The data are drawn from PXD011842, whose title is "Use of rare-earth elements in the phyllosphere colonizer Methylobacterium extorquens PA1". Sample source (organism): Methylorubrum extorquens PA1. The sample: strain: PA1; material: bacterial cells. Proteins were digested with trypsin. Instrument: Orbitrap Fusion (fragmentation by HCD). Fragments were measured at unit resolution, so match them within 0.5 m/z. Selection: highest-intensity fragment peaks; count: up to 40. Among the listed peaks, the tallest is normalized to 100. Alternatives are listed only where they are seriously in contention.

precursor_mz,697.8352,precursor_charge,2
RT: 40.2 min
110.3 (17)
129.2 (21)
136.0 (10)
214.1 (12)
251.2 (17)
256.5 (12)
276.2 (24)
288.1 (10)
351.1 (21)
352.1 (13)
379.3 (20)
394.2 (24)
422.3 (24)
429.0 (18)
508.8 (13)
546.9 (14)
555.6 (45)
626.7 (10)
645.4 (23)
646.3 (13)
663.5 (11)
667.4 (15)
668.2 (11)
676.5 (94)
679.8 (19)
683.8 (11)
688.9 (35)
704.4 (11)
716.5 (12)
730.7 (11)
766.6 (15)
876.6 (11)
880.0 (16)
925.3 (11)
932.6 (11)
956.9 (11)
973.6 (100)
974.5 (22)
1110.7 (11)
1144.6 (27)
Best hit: [+43.0058]-VAAHPDDLAGETR (confidence 0.80)
Observed mass: 1393.656 Da
Identified fragments: 973.6 -> y9, 555.6 -> y10^2+, 688.9 -> parent-H2O^2+, 276.2 -> y2, 422.3 -> b4, 394.2 -> a4, 974.5 -> y9 iso1, 110.3 -> Imm-H, 214.1 -> b2, 876.6 -> y8, 1110.7 -> y10